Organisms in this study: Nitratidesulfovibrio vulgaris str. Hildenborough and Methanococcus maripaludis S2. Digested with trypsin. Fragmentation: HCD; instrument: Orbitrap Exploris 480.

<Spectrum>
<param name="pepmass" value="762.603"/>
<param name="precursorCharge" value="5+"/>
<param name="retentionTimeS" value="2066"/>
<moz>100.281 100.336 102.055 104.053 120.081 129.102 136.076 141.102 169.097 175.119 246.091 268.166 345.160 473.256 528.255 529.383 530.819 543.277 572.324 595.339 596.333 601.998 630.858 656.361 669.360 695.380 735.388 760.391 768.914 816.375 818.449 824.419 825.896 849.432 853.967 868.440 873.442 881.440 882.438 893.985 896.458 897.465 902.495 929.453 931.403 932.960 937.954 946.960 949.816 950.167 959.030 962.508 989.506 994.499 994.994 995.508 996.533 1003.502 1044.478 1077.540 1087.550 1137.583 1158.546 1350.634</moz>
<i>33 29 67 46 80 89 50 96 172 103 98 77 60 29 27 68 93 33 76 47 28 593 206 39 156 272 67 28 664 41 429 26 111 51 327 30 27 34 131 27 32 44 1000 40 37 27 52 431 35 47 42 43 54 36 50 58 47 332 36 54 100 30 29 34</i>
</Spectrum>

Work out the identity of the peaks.
y1 +R = 175.119, y4 +LIK = 529.383, y8(2+) = 530.819, y9(2+) +E = 595.339, y10(2+) +A = 630.858, y11(2+) +E = 695.380, y12(2+) +F = 768.914, y13(2+) +V = 818.449, y14(2+) +A = 853.967, y15(2+) +P = 902.495, y15(3+) = 601.998, y16(2+) +L = 959.030, y25(3+) = 949.816, b2 +MN = 246.091, b3 +V = 345.160, b4 +K = 473.256, b5 +V = 572.324, b6 +Y = 735.388, b7 +N = 849.432, b8 +L = 962.508, b9 +D = 1077.540, b12 +GSE = 1350.634, b15(2+) +KGD = 825.896, b16(2+) +I = 882.438, b17(2+) +E = 946.960, b18(2+) +L = 1003.502, b20(2+) +PA = 1087.550, y15-NH3(2+) = 893.985, b17-H2O(2+) = 937.954, b18-H2O(2+) = 994.499, b18-NH3(2+) = 994.994, internal-PA-CO = 141.102, internal-PA = 169.097, internal-PAV = 268.166, E immonium = 102.055, M immonium = 104.053, F immonium = 120.081, Y immonium = 136.076

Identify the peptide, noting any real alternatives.
MNVKVYNLDGSEKGDIELPAVFEAEYRPDLIKR
ID confidence: almost certain